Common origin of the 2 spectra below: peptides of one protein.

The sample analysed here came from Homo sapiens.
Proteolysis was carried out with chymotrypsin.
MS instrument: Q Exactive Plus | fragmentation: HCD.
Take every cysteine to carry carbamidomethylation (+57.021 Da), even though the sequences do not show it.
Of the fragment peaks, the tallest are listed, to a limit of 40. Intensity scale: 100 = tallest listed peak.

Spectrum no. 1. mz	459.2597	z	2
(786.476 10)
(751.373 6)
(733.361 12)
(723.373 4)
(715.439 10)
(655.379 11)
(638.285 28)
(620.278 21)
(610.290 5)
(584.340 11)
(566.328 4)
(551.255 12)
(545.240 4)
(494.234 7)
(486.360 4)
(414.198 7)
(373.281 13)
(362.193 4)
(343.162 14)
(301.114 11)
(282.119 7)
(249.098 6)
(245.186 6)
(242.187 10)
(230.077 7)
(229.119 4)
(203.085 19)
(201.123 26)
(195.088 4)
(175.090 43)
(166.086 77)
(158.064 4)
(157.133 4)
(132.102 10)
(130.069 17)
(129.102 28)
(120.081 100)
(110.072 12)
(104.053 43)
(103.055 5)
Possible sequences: {"MANDLKLL": "very strong"}
Fragment annotation:
104.053	M immonium
132.102	y1
175.090	a2
203.085	b2
245.186	y2
301.114	int AND
343.162	int NDL
373.281	y3
414.198	int ANDL
545.240	b5
715.439	y6
786.476	y7

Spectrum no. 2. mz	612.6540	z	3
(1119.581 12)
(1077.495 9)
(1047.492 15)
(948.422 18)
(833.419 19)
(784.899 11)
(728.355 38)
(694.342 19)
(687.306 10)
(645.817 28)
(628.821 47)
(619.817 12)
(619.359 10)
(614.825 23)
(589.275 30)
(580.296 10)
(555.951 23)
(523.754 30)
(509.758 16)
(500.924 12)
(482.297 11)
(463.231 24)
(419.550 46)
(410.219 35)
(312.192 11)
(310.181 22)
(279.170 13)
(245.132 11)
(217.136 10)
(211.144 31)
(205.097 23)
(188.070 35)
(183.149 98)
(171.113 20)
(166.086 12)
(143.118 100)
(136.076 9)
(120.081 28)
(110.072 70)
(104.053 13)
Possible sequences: {"GLPITVAHVDGQTHMLF": "very strong"}
Fragment annotation:
104.053	M immonium
110.072	H immonium
120.081	F immonium
143.118	a2
166.086	y1
171.113	b2
279.170	y2
312.192	int PIT
482.297	b5
555.951	y15+++
619.359	int PITVAH
728.355	y13++
784.899	y14++
833.419	y15++
948.422	y8
1047.492	y9

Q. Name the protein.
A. Glutathione S-transferase kappa 1 (GSTK1, Q9Y2Q3).

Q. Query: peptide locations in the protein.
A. MANDLKLL (66-73), GLPITVAHVDGQTHMLF (182-198).

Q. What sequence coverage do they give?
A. That is 25 of 226 residues, so 11%.